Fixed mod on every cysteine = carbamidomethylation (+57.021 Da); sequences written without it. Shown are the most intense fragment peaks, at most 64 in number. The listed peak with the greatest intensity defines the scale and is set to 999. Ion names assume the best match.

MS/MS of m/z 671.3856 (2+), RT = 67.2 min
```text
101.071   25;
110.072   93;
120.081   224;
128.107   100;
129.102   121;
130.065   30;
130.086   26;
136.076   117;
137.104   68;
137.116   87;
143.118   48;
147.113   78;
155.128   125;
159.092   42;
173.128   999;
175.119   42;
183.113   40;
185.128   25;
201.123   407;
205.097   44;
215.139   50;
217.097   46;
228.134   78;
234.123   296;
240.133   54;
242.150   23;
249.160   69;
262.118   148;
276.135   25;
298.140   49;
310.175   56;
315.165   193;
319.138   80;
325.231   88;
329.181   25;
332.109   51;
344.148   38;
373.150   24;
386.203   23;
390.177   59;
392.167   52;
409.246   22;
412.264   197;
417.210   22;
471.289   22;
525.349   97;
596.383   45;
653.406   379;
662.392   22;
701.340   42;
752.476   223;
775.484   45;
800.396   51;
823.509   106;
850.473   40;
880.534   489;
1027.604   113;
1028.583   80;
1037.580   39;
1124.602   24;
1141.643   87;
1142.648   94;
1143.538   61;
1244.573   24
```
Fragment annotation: 155.128 [y1 +K[+8.0142]]; 325.231 [y3 +GI]; 412.264 [y4 +S]; 525.349 [y5 +L]; 596.383 [y6 +A]; 653.406 [y7 +G]; 752.476 [y8 +V]; 823.509 [y9 +A]; 880.534 [y10 +G]; 1027.604 [y11 +F]; 1141.643 [y12 +N]; 201.123 [b2 +SL]; 315.165 [b3 +N]; 137.116 [y1-H2O]; 183.113 [b2-H2O]; 298.140 [b3-NH3]; 800.396 [b9-NH3]; 173.128 [a2]; 185.128 [int AL]; 205.097 [int FG]; 228.134 [int LN]; 234.123 [int NF-CO]; 242.150 [int GAL]; 262.118 [int NF]; 276.135 [int FGA]; 319.138 [int NFG]; 329.181 [int GALS]; 390.177 [int NFGA]; 120.081 [imm F]; 1142.648 [y12 iso1]
Best match: SLNFGAVGALSGIK[+8.0142]
Estimated confidence: very high, 99%
Modifications: a heavy SILAC label on K14 | Calculated mass: 1340.7543 Da | Precursor mass error: +1.7 ppm | Share of listed intensity explained: 74% | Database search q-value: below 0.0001 | Source protein: Threonine aspartase 1 (TASP1, Q9H6P5) | Organism: Homo sapiens | Stretches of unproven order: S1-L2, G12-I13

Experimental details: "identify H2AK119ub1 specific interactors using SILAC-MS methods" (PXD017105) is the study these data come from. The specimen is from Homo sapiens. Recorded for this sample: strain: HEK293T; material: nuclear extract pull-down; extract: mononucleosome pull-down, in-gel digest; bait: H2AK119ub1 mononucleosome and unmodified H2A mononucleosome mixed. Digestion protease: trypsin. The peptide ions were fragmented by HCD; the mass spectrometer was Q Exactive.